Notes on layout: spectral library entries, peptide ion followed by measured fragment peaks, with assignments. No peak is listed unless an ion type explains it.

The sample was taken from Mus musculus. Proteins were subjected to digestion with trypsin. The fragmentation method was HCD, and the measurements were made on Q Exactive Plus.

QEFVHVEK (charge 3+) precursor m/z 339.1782
(84.045 100.0) (E-H2O immonium)
(120.081 82.0) (F immonium)
(110.071 72.1) (H immonium)
(72.081 63.0) (V immonium)
(84.081 53.9) (K-NH3 immonium)
(237.134 34.6) (int. VH)
(512.282 34.3) (y4)
(147.113 33.1) (y1)
(129.102 31.5) (y1-H2O)
(256.645 28.6) (y4^2+)
(130.086 25.3) (y1-NH3)
(375.223 22.6) (y3)
(312.149 18.0) (b5-H2O^2+)
(486.234 16.6) (b4-H2O)
(306.179 15.8) (y5^2+)
(209.139 15.4) (int. VH-CO)
(387.165 14.8) (b3-H2O)
(276.155 14.4) (y2)
(258.144 13.9) (y2-H2O)
(102.055 12.3) (E immonium)
(435.229 11.9) (y7-H2O^2+)
(333.174 11.7) (p-H2O^3+)
(384.200 11.5) (int. FVH)
(379.712 9.2) (y6^2+)
(241.081 9.1) (b2-NH3)
(611.350 9.0) (y5)
(240.097 8.6) (b2-H2O)
(348.165 8.2) (int. HVE-H2O)
(101.071 8.1) (a1)
(336.203 6.5) (int. VHV)
(623.292 6.5) (b5-H2O)
(201.123 6.1) (int. VE-CO)
(366.177 6.1) (int. HVE)
(624.279 5.9) (b5-NH3)
(74.061 4.3) (y1^2+)
(229.118 4.0) (int. VE)
ID confidence: 99%